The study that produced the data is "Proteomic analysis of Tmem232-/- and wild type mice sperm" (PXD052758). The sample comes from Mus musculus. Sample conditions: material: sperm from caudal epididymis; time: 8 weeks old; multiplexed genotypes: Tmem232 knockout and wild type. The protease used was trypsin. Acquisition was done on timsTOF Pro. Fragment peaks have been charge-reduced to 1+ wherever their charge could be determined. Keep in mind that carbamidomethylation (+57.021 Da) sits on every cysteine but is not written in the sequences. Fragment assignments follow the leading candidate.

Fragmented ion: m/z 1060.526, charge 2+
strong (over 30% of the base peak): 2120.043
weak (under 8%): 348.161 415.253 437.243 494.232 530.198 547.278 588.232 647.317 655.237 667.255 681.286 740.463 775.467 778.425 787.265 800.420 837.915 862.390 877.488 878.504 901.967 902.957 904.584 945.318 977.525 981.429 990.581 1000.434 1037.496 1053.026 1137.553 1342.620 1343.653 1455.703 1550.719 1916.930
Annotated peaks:
547.28	y5+
647.32	b6-H2O+
778.43	b7+
862.39	y8+
877.49	b8+
981.43	y9-H2O+
990.58	b9+
1342.62	y12+
1455.70	y13+
1916.93	b17+
Ranked matches:
1) AQQISHLVIMHEEGEVDGK	90%
Modified residues: none
Calculated monoisotopic mass: 2119.0368 Da
Intensity explained: 15%
Cleavages seen: 7 of 18
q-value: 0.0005
Peptide ends: one end was not made by the enzyme